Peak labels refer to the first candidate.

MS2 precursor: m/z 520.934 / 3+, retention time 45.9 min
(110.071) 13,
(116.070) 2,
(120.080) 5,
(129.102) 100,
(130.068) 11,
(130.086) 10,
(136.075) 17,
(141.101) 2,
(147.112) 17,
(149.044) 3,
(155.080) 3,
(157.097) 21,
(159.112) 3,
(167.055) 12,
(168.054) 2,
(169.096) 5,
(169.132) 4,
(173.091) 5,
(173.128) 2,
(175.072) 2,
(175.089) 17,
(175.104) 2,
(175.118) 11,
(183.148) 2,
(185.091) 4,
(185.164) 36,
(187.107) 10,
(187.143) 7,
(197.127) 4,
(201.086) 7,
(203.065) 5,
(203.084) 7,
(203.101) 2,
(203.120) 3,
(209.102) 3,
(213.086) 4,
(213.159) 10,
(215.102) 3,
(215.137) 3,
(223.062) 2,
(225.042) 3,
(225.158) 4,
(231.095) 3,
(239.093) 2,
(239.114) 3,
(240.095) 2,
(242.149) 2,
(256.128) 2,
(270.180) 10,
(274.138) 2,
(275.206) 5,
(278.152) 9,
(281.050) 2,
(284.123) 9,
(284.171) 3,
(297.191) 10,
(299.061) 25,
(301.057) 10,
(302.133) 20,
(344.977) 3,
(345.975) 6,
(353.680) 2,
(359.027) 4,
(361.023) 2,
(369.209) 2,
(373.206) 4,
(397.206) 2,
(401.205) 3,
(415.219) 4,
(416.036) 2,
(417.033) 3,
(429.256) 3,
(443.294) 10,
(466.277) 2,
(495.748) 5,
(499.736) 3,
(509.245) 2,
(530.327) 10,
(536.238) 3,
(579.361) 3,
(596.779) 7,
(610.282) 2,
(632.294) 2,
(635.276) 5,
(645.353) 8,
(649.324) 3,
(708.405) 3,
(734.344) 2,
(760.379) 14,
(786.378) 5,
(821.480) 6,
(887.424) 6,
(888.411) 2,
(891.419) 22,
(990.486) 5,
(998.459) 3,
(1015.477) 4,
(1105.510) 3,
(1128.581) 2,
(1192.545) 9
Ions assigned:
m/z 129.102: a2
m/z 130.086: y1-NH3
m/z 147.112: y1
m/z 157.097: b2
m/z 256.128: int(SPA)
m/z 270.180: b3
m/z 275.206: y2
m/z 284.123: int(VSD-H2O)
m/z 297.191: int(PAK)
m/z 302.133: int(VSD)
m/z 415.219: int(LVSD)
m/z 443.294: y4
m/z 495.748: y9(2+)
m/z 530.327: y5
m/z 596.779: y11(2+)
m/z 645.353: y6
m/z 760.379: y7
m/z 891.419: y8
m/z 990.486: y9
m/z 1105.510: y10
m/z 1192.545: y11
Match: GVLVSDVMDDSPAKK, almost certain
Elemental formula: C66H113N17O24S | Calculated mass: 1559.7865 Da | Taxon: Nitrospira moscoviensis | Neutral mass: 1559.780 Da
Looks chimeric with: MAETIQTHIEEMK/3 at m/z 520.92, with b2 203.084, y2 278.152, y4 536.238, y6 786.378, y7 887.424, y8 1015.477

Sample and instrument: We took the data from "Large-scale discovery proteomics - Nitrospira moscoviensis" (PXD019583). Biological source: Nitrospira moscoviensis. Experimental condition: run type: fraction series; strain: M-1; genome: NZ_CP011801.1; material: cells; medium: NOB mineral salts medium with nitrite; setting: membrane bioreactor, steady state; extract: soluble protein fraction, high pH reversed-phase fractionated; fraction: high pH fraction 3. The peptides result from digestion with trypsin. Spectra were acquired on Q Exactive.